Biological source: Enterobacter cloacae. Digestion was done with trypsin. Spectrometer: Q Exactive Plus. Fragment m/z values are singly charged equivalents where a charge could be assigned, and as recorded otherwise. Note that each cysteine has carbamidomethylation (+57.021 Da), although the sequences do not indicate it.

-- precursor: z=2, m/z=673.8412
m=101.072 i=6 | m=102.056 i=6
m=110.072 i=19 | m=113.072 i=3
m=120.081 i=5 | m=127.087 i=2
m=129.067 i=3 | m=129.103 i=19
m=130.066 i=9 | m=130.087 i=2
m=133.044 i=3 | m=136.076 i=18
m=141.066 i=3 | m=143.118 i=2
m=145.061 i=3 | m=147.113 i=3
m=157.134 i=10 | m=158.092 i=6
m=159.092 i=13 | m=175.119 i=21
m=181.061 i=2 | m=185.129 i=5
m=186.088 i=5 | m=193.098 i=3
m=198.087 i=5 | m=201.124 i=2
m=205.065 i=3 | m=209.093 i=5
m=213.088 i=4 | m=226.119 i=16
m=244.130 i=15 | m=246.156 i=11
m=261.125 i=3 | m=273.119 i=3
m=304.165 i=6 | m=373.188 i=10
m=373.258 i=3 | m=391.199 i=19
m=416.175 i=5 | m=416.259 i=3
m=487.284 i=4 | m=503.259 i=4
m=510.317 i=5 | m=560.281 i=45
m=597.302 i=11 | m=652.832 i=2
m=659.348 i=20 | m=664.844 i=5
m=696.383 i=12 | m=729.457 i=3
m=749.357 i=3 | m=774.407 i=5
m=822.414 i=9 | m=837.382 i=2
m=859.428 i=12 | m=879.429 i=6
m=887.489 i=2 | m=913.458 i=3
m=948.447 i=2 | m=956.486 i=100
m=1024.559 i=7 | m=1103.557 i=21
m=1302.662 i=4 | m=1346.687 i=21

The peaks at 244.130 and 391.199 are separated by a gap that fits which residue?
The spacing comes out at 147.069. That corresponds to phenylalanine (F), residue mass 147.068.

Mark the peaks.
175.119 y_1
597.302 y_5
859.428 y_7
956.486 y_8
1103.557 y_9
244.130 b_2
391.199 b_3
158.092 y_1-NH3
226.119 b_2-H2O
373.188 b_3-H2O
261.125 internal-PY
120.081 immonium F
136.076 immonium Y

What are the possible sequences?
DKFPYVGTTYR [near certain]

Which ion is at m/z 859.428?
The ion at m/z 859.428 is y_7, corresponding to the last 7 residues (YVGTTYR), charge 1+.

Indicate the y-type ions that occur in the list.
y1, y5, y7, y8 and y9.

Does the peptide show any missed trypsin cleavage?
The chain stayed uncut after K2, which makes 1.

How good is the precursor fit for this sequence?
The theoretical m/z is 673.8406, which gives an error of +0.9 ppm.